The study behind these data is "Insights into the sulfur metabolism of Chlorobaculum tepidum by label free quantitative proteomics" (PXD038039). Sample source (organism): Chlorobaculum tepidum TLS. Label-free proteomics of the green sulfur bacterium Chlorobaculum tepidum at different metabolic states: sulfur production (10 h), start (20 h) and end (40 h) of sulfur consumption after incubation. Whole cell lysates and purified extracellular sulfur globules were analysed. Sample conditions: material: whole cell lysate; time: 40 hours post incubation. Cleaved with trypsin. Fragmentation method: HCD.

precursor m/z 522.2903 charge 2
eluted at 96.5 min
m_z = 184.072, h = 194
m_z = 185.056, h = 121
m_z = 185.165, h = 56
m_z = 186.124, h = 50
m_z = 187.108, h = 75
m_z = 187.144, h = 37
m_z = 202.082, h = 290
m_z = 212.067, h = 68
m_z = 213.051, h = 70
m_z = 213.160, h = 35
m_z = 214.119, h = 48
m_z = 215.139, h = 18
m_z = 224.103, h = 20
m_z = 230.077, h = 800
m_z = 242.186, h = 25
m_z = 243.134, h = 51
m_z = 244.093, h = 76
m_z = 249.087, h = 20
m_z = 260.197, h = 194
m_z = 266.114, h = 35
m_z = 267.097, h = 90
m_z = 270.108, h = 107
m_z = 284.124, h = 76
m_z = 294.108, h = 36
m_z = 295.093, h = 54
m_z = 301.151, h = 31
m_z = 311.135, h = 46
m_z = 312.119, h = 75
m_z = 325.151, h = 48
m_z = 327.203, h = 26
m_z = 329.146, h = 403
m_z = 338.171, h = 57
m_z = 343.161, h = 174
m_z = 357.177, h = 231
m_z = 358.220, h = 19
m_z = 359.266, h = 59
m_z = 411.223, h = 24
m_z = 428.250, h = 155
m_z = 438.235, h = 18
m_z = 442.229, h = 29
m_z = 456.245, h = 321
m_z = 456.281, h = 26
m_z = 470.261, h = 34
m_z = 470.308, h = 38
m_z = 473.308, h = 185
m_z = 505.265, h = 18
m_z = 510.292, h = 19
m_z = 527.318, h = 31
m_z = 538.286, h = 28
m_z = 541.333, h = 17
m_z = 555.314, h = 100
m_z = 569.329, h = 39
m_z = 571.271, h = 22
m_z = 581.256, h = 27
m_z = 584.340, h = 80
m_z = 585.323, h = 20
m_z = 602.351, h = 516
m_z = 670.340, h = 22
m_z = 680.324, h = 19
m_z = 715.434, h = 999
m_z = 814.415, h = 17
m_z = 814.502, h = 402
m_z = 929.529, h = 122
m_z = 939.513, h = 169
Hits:
1. NDVIENVIK (confident, 99%)
PTMs: none; Molecular formula: C45H78N12O16; Precursor mass error: +0.2 ppm; Cleavages seen: 7 of 8; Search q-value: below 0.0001; Source protein: S-adenosylmethionine synthase (metK, Q8KEG7); Residues the ladder does not order: I8-K9
Peak identities: 185.165 -> int. VI-CO, 186.124 -> int. NV-CO, 202.082 -> a2, 212.067 -> b2-H2O, 213.051 -> b2-NH3, 213.160 -> int. VI, 214.119 -> int. NV, 215.139 -> int. IE-CO, 230.077 -> b2, 242.186 -> y2-H2O, 243.134 -> int. IE, 244.093 -> int. EN, 260.197 -> y2, 301.151 -> a3, 311.135 -> b3-H2O, 312.119 -> b3-NH3, 325.151 -> int. ENV-H2O, 327.203 -> int. NVI, 329.146 -> b3, 343.161 -> int. ENV, 357.177 -> int. IEN, 358.220 -> y6^2, 359.266 -> y3, 442.229 -> b4, 456.245 -> int. VIEN, 456.281 -> y4-NH3, 473.308 -> y4, 571.271 -> b5, 584.340 -> y5-H2O, 585.323 -> y5-NH3, 602.351 -> y5, 715.434 -> y6, 814.502 -> y7, 929.529 -> y8